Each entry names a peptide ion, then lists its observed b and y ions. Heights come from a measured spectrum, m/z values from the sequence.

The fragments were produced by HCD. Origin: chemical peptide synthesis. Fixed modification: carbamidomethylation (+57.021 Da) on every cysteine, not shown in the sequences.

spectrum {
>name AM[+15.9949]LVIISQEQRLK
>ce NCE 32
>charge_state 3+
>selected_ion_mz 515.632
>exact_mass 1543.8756
#Mass  Height  Annotation
147.11  14  y1
219.08  58  b2
260.20  7  y2
272.68  2  y4²⁺
332.16  24  b3
337.20  2  y5²⁺
401.23  5  y6²⁺
416.30  5  y3
431.23  6  b4
444.75  28  y7²⁺
501.29  40  y8²⁺
544.36  17  y4
557.83  69  y9²⁺
607.37  64  y10²⁺
657.40  2  b6
663.91  100  y11²⁺
673.40  26  y5
737.43  5  y12²⁺
801.46  17  y6
888.49  75  y7
1001.57  42  y8
1114.66  18  y9
1213.73  1  y10
}

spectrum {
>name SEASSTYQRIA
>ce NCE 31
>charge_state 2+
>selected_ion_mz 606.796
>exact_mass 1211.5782
#Mass  Height  Annotation
203.14  2  y2
217.08  100  b2
288.12  27  b3
359.24  13  y3
375.15  6  b4
487.30  17  y4
498.76  5  y9²⁺
505.73  3  b9²⁺
650.36  32  y5
751.41  29  y6
838.44  52  y7
925.47  83  y8
996.51  92  y9
1010.45  7  b9
}

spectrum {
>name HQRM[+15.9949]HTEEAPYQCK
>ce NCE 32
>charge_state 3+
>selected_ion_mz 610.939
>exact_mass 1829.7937
#Mass  Height  Annotation
147.11  22  y1
266.12  5  b2
307.14  77  y2
348.16  13  y5²⁺
353.66  20  b5²⁺
404.19  6  b6²⁺
435.20  14  y3
468.71  25  b7²⁺
533.23  44  b8²⁺
568.75  100  b9²⁺
569.26  43  b4
598.27  11  y4
617.28  19  b10²⁺
695.32  84  y5
698.81  33  b11²⁺
706.32  5  b5
762.84  40  b12²⁺
766.36  26  y6
783.35  13  y12²⁺
842.85  7  b13²⁺
847.37  16  y13²⁺
895.40  22  y7
1024.44  18  y8
1125.49  8  y9
1136.49  5  b9
}

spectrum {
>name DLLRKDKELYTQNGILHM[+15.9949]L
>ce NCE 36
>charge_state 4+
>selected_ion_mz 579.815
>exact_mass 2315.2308
#Mass  Height  Annotation
132.10  30  y1
229.12  26  b2
265.14  5  y4²⁺
279.14  41  y2
321.69  6  y5²⁺
342.20  2  b3
371.22  5  b6²⁺
416.20  59  y3
425.57  1  b10³⁺
435.26  12  b7²⁺
459.26  11  b11³⁺
498.30  7  b4
499.79  12  b8²⁺
501.94  6  b12³⁺
529.28  100  y4
539.96  4  b13³⁺
556.33  30  b9²⁺
558.97  12  b14³⁺
626.40  5  b5
634.35  3  b16³⁺
637.86  50  b10²⁺
642.36  17  y5
688.38  46  b11²⁺
699.39  24  y6
741.43  9  b6
752.41  26  b12²⁺
809.43  5  b13²⁺
813.43  15  y7
837.94  22  b14²⁺
998.56  3  b8
1111.65  3  b9
}

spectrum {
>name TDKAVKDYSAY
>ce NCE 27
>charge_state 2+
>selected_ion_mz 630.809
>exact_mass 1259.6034
#Mass  Height  Annotation
182.08  95  y1
217.08  19  b2
253.12  54  y2
340.15  13  y3
345.18  31  b3
416.21  49  b4
461.24  10  b8²⁺
504.75  19  b9²⁺
515.28  82  b5
522.77  100  y9²⁺
540.27  96  b10²⁺
580.29  15  y10²⁺
643.38  17  b6
746.34  51  y6
758.40  14  b7
845.40  50  y7
916.44  86  y8
921.47  30  b8
1008.50  44  b9
1044.54  22  y9
1079.54  58  b10
}

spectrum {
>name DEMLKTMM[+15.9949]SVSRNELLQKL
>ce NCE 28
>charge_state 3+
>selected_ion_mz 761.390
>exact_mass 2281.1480
#Mass  Height  Annotation
245.08  88  b2
260.20  100  y2
376.12  88  b3
388.26  25  y3
489.20  25  b4
717.39  25  y12²⁺
718.34  12  b6
782.91  12  y13²⁺
833.44  62  y14²⁺
834.87  50  b14²⁺
891.42  75  b15²⁺
897.48  62  y15²⁺
947.96  62  b16²⁺
954.03  25  y16²⁺
1011.99  75  b17²⁺
1019.55  25  y17²⁺
}